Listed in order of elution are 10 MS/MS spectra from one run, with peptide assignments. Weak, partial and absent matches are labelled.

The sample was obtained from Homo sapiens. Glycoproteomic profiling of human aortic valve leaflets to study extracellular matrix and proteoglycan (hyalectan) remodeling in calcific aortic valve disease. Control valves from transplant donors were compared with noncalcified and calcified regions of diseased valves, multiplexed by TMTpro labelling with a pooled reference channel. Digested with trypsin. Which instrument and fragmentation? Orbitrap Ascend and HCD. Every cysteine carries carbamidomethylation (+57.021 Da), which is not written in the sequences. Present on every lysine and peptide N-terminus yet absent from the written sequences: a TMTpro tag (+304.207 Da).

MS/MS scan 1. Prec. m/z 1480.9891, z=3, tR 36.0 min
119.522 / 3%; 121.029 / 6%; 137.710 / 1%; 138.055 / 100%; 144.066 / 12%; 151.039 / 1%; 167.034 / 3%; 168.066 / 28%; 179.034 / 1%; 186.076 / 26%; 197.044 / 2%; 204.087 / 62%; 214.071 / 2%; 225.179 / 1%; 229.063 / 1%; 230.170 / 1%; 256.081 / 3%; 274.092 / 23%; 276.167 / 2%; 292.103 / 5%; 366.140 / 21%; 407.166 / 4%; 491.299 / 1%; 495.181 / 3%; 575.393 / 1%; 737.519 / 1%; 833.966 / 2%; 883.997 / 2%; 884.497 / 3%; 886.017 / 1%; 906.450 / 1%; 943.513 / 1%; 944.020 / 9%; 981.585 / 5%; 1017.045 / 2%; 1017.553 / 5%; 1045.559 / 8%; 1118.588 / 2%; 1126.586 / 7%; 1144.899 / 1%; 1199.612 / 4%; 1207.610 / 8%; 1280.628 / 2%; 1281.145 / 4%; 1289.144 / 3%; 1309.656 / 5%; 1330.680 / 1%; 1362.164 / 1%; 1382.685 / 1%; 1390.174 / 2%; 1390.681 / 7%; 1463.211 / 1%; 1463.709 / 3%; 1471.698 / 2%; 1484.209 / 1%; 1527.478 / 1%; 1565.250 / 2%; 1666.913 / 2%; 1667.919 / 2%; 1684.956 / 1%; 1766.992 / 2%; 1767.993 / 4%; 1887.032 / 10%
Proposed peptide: KEDALN[Glycan:HexNAc6Hex5Fuc1NeuAc2]ETR (confidence 90%)
Formula: C165[13C]14H296N24[15N]4O99 | Bond coverage: 3 of 8 | Protein's organism: Homo sapiens
Peaks accounted for:
HexNAc fragment: 138.055
HexNAc fragment: 144.066
HexNAc-2H2O: 168.066
HexNAc-H2O: 186.076
HexNAc: 204.087
NeuAc-H2O: 274.092
y2: 276.167
NeuAc: 292.103
HexHexNAc: 366.140
b3++: 491.299
b1: 737.519
Y1++: 944.020
b3: 981.585
Y1+Fuc++: 1017.045
Y2++: 1045.559
Y2+Fuc++: 1118.588
Y3++: 1126.586
Y4++: 1207.610
Y1: 1887.032

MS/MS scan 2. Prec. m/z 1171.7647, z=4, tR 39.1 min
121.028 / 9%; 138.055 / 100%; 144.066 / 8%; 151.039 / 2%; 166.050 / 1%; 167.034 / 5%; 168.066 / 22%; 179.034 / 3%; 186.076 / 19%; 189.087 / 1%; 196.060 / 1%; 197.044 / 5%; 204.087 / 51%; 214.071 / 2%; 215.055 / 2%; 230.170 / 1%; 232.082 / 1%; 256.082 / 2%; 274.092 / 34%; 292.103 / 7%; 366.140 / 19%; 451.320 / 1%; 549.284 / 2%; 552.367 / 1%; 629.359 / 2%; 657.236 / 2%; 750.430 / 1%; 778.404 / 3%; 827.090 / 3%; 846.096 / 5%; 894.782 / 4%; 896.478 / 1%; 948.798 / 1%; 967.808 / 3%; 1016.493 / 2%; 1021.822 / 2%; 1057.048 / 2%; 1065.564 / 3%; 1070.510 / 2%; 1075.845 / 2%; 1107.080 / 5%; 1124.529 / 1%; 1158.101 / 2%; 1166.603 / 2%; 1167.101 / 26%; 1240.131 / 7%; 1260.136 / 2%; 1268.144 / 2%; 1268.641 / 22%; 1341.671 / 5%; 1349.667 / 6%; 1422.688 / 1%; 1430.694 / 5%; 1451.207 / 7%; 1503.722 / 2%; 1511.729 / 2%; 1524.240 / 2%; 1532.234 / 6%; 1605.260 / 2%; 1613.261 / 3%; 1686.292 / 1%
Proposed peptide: EDALN[Glycan:HexNAc5Hex5Fuc1NeuAc2]ETRESETK (confidence 90%)
Formula: C174[13C]14H309N27[15N]4O104 | Bond coverage: 3 of 12 | Protein's organism: Homo sapiens
Peaks accounted for:
HexNAc fragment: 138.055
HexNAc fragment: 144.066
HexNAc-2H2O: 168.066
HexNAc-H2O: 186.076
HexNAc: 204.087
NeuAc-H2O: 274.092
NeuAc: 292.103
HexHexNAc: 366.140
y1: 451.320
b2: 549.284
y2: 552.367
HexHexNAcNeuAc: 657.236
y4-H2O: 750.430
Y1+++: 778.404
Y1+Fuc+++: 827.090
Y2+++: 846.096
Y2+Fuc+++: 894.782
Y0++: 1065.564
Y1++: 1167.101
Y1+Fuc++: 1240.131
Y2++: 1268.641
Y2+Fuc++: 1341.671
Y3++: 1349.667
Y4++: 1430.694
Y5++: 1511.729

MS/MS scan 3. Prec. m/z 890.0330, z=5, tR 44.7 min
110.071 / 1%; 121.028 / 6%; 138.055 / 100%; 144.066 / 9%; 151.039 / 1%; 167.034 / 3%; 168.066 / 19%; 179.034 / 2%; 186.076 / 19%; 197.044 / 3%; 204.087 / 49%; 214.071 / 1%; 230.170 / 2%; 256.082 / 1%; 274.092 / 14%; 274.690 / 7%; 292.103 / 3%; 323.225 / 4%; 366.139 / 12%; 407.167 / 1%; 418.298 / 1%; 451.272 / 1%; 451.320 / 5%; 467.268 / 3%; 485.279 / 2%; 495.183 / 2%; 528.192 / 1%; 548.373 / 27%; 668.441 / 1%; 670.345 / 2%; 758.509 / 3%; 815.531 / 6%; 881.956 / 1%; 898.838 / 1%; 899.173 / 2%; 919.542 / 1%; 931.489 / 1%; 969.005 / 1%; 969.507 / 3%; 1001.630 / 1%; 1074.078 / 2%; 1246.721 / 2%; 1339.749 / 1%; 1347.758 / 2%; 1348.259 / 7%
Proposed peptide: none found

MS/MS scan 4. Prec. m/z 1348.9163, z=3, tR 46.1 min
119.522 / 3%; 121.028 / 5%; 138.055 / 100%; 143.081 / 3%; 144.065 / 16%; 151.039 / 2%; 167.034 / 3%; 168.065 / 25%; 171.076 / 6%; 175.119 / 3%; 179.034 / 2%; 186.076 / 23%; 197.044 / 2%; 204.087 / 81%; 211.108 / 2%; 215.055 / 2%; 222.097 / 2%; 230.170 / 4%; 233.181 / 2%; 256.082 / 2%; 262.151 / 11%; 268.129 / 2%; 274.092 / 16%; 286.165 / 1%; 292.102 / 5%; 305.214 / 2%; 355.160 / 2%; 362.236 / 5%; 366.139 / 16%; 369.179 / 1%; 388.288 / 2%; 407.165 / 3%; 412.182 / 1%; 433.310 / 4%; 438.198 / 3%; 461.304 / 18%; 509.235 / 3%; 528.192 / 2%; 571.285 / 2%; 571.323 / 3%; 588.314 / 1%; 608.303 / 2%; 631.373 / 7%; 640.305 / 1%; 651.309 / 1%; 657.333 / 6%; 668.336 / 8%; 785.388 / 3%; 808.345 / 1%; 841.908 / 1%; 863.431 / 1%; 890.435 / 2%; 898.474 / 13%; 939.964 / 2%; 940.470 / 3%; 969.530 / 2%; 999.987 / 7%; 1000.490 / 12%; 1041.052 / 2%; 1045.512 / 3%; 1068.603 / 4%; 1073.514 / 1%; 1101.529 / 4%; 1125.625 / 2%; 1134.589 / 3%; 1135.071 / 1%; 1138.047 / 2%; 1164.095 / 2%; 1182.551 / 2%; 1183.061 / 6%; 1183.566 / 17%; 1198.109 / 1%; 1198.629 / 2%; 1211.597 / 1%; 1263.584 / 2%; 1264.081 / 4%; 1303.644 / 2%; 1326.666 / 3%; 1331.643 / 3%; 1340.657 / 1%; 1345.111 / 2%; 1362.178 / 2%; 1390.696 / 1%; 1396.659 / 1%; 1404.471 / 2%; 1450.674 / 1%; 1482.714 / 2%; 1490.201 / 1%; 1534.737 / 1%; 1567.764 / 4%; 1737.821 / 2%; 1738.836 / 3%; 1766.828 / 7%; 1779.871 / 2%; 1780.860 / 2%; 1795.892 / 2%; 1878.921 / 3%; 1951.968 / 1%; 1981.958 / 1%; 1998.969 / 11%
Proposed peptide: FENQTGFPPPDSR plus an N-glycan near 2247 Da; its composition is open, taking the precursor as the M+2 isotope peak (confidence 90%)
Peaks accounted for:
HexNAc fragment: 138.055
HexNAc fragment: 144.065
HexNAc-2H2O: 168.065
y1: 175.119
HexNAc-H2O: 186.076
HexNAc: 204.087
y2: 262.151
NeuAc-H2O: 274.092
NeuAc: 292.102
whole tag: 305.214
HexHexNAc: 366.139
Hex2HexNAc: 528.192
y5: 571.285
y6-NH3: 651.309
y6: 668.336
Y1++: 999.987
Y1++ M+1: 1000.490
y10: 1101.529
Y3++: 1182.551
Y4++: 1263.584
Y4++ M+1: 1264.081
b11: 1534.737
Y0: 1795.892
Y1: 1998.969

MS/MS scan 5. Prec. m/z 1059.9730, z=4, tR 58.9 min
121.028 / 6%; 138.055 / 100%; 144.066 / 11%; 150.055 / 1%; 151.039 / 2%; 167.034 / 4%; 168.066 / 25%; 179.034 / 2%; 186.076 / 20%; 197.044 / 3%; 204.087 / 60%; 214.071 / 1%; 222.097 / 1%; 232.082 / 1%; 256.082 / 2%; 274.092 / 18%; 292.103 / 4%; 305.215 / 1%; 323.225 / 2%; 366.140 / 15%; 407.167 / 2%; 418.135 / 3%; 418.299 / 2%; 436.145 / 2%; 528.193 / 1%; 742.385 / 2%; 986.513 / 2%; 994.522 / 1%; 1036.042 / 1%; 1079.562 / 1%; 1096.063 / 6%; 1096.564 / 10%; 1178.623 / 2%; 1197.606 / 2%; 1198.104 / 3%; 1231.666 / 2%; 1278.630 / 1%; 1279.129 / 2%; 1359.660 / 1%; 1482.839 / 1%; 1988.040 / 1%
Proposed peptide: no reliable match

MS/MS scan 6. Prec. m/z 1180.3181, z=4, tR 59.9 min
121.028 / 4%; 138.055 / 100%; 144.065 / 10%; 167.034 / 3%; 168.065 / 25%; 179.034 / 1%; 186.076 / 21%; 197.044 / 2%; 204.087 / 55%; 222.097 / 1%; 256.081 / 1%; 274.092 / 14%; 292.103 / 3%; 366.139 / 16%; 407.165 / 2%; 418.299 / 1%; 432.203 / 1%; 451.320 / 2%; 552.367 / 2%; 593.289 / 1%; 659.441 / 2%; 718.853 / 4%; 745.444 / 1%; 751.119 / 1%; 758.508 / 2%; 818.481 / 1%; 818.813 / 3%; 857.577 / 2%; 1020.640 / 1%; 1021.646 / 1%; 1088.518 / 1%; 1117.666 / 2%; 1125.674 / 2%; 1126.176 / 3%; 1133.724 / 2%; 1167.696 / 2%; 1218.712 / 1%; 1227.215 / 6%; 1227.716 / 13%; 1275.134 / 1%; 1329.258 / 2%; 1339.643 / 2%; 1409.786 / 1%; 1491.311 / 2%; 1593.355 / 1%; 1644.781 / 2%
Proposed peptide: LLQVVYLHSNNITK plus an N-glycan near 2467 Da; its composition is open, taking the precursor as the M+1 isotope peak (confidence 90%)
Peaks accounted for:
HexNAc fragment: 138.055
HexNAc fragment: 144.065
HexNAc-2H2O: 168.065
HexNAc-H2O: 186.076
HexNAc: 204.087
HexHexNAc: 366.139
b1: 418.299
y1: 451.320
y2: 552.367
b3: 659.441
b4: 758.508
Y1+++: 818.481
Y1+++ M+1: 818.813
b5: 857.577
b6: 1020.640
b6 M+1: 1021.646
Y0++: 1125.674
Y0++ M+1: 1126.176
b7: 1133.724
Y1++: 1227.215
Y1++ M+1: 1227.716
Y3++: 1409.786

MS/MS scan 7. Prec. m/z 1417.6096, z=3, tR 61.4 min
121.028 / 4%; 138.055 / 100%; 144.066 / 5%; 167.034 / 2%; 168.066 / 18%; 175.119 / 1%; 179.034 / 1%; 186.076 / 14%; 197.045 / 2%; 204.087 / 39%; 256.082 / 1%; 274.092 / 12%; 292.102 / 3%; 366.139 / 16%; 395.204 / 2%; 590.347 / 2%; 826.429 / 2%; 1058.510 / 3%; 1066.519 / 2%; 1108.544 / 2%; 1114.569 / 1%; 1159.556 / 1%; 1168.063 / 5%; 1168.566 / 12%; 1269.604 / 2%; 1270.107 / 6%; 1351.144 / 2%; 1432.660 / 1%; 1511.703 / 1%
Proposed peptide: unassigned

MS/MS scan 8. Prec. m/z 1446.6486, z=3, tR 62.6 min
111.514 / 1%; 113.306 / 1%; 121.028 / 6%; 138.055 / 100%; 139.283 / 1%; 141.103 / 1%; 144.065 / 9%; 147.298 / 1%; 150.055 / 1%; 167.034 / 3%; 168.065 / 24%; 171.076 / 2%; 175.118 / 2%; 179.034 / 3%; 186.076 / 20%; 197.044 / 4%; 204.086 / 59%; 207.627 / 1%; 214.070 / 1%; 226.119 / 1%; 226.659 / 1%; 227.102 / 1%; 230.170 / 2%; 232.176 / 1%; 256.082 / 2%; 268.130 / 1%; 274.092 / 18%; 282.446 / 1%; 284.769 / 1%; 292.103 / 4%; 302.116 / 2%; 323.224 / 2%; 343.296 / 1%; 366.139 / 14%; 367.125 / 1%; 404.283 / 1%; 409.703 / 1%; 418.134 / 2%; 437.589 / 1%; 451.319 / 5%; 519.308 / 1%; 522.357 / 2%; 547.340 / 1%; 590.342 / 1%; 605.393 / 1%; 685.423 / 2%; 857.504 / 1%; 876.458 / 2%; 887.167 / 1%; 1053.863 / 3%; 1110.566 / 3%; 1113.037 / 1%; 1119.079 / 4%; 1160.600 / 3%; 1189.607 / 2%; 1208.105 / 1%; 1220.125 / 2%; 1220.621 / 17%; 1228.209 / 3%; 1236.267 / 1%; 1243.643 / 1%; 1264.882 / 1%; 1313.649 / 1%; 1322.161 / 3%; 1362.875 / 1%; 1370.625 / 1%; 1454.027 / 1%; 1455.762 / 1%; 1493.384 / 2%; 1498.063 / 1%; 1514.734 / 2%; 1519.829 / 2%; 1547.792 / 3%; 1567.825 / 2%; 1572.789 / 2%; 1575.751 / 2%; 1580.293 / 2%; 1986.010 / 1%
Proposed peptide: VDLEDFENNTAYAK, glycosylated (about 2101 Da of glycan, composition uncertain) (confidence 90%)
Peaks accounted for:
HexNAc fragment: 138.055
HexNAc fragment: 144.065
HexNAc-2H2O: 168.065
HexNAc-H2O: 186.076
HexNAc: 204.086
NeuAc-H2O: 274.092
NeuAc: 292.103
HexHexNAc: 366.139
b1: 404.283
y1: 451.319
b2: 519.308
y2: 522.357
y3: 685.423
y5: 857.504
b5: 876.458
Y0++: 1119.079
Y1++: 1220.621
Y2++: 1322.161

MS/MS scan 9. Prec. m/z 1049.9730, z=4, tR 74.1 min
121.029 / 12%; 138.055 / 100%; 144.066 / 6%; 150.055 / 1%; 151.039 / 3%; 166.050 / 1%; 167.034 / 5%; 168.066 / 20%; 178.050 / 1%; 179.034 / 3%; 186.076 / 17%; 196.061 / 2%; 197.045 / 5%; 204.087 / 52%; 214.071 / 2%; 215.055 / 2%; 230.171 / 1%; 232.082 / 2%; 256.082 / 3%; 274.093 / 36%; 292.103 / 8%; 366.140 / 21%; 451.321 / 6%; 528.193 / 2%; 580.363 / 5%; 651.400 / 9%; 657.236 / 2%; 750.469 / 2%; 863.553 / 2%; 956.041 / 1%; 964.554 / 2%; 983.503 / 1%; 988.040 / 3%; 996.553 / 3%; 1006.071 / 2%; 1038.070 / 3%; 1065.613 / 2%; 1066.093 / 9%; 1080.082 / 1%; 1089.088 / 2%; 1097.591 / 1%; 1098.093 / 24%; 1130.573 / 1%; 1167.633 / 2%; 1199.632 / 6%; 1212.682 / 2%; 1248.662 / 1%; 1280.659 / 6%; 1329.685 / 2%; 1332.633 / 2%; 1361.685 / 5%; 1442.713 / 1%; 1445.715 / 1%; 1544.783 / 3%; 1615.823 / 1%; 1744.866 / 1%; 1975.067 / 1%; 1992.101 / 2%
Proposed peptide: N[Glycan:HexNAc4Hex5NeuAc2]M[Oxidation]TLFSDLVAEK (confidence 90%)
Formula: C160[13C]14H284N22[15N]4O88S | Bond coverage: 7 of 11 | Protein's organism: Homo sapiens
Peaks accounted for:
HexNAc fragment: 138.055
HexNAc fragment: 144.066
HexNAc-2H2O: 168.066
HexNAc-H2O: 186.076
HexNAc: 204.087
NeuAc-H2O: 274.093
NeuAc: 292.103
HexHexNAc: 366.140
y1: 451.321
Hex2HexNAc: 528.193
y2: 580.363
y3: 651.400
HexHexNAcNeuAc: 657.236
y4: 750.469
y5: 863.553
Y0++: 996.553
y7: 1065.613
Y1++: 1098.093
Y2++: 1199.632
y8: 1212.682
Y3++: 1280.659
Y4++: 1361.685
Y5++: 1442.713
Y0: 1992.101

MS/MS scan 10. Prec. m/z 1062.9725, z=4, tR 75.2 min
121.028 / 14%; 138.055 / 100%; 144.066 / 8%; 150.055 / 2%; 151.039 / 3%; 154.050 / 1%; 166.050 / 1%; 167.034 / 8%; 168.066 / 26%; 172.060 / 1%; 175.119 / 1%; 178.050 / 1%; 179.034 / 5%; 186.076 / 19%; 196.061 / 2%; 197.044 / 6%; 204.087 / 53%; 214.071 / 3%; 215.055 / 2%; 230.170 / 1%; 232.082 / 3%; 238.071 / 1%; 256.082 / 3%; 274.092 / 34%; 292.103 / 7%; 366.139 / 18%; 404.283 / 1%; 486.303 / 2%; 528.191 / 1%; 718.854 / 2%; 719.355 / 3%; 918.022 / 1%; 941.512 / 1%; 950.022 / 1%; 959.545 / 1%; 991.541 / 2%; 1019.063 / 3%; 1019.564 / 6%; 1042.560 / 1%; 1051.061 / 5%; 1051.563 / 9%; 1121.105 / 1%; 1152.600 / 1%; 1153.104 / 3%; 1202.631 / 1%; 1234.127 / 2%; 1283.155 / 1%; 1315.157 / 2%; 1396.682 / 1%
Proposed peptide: no confident match